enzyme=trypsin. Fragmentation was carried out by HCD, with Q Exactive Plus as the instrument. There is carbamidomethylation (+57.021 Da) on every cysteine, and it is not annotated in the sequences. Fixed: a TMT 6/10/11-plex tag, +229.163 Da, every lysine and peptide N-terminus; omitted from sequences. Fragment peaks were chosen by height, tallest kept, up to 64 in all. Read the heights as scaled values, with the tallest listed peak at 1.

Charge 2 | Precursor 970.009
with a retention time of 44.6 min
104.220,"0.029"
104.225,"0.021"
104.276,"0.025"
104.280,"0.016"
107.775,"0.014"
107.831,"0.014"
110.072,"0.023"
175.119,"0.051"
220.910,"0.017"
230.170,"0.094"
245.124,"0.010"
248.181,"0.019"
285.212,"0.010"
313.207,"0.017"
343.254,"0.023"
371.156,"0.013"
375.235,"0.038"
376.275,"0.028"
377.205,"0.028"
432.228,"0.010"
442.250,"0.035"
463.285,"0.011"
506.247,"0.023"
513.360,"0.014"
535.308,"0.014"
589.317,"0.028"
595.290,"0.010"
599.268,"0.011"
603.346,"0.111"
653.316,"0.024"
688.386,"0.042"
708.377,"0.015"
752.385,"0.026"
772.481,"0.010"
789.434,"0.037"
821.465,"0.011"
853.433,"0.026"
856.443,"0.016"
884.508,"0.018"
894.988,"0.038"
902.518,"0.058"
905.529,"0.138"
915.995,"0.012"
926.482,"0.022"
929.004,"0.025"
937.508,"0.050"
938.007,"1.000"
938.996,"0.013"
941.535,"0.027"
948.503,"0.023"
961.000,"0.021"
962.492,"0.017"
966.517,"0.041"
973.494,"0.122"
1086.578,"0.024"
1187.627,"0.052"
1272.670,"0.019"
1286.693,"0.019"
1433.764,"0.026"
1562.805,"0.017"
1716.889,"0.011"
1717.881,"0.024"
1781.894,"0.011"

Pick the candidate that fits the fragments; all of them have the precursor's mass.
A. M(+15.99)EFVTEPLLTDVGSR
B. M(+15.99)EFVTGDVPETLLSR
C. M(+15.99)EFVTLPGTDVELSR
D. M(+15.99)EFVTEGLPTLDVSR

The answer is C. How many b and y ions match? 11 for A, 12 for B, 15 for C and 11 for D.

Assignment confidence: high, 99%
Labelled peaks: 938.007: p-CH4SO²⁺, 973.494: y9, 603.346: y5, 230.170: whole tag, 902.518: b6-CH4SO, 1187.627: y11, 175.119: y1, 688.386: b4-CH4SO, 966.517: b6, 375.235: y3, 789.434: b5-CH4SO, 442.250: b2-CH4SO, 589.317: b3-CH4SO, 377.205: b1, 1433.764: y13, 853.433: b5, 752.385: b4, 1086.578: y10, 653.316: b3, 506.247: b2, 948.503: b6-H2O, 961.000: p-H2O²⁺, 1272.670: b10-CH4SO, 1286.693: y12, 1562.805: y14, 708.377: y13-H2O²⁺, 371.156: int. PGTD, 599.268: int. PGTDVE, 245.124: y2-NH3